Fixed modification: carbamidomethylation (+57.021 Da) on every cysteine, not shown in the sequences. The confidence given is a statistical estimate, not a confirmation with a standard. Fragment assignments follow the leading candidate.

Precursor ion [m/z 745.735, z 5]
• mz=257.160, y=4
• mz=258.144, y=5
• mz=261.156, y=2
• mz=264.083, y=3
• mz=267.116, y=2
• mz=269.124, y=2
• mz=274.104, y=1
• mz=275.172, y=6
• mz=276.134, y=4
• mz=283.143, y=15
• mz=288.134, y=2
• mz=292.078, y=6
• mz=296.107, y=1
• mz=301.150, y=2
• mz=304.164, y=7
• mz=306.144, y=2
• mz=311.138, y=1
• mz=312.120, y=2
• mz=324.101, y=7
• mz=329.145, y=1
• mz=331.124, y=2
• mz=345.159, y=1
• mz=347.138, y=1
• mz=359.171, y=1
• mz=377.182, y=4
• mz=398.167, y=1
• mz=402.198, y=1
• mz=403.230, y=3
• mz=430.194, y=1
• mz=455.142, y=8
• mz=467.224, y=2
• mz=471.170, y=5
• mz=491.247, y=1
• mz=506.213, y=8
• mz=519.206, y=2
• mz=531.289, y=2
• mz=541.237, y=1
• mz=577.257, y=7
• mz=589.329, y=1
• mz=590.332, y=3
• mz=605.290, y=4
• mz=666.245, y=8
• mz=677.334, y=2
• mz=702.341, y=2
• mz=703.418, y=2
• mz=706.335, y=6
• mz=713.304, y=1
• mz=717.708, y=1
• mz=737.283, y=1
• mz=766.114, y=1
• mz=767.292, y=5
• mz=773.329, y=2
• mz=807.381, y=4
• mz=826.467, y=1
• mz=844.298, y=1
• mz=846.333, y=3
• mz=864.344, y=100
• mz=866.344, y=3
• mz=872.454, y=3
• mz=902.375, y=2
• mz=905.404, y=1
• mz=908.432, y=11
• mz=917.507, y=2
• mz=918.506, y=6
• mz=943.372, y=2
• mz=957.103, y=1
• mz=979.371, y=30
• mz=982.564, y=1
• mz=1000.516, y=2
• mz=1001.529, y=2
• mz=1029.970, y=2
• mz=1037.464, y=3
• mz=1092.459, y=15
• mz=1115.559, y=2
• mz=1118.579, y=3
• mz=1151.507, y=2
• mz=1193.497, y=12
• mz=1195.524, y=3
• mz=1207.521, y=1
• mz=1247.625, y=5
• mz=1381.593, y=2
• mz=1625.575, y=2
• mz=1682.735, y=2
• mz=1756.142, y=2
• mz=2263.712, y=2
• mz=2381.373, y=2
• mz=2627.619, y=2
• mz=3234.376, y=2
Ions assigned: 864.344 [y8], 979.371 [y9], 1092.459 [y10], 1193.497 [y11], 666.245 [y6], 506.213 [y5], 767.292 [y7], 377.182 [b4], 276.134 [b3], 846.333 [y8-H2O], 1151.507 [y22-H2O++], 331.124 [internal-TGDG], 288.134 [internal-GFT-H2O], 306.144 [internal-GFT], 467.224 [internal-HTID], 329.145 [internal-GDGV], 274.104 [internal-TGD], 347.138 [internal-SVC], 359.171 [b4-H2O]
ID: AGFTGDGVSVCKPESVGREDATSSHTIDPTCGGGCR (0.90)
Elemental formula: C149H238N48O58S3; Monoisotopic mass: 3723.6312 Da; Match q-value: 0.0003; Neutral mass: 3723.639 Da; Order taken from the database: A1-F3, G5-H25, G32-R36

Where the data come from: Sample: Schistosoma mansoni. Recorded for this sample: material: esophageal fragment; time: adult, 45 days after mouse infection. Digestion enzyme: trypsin.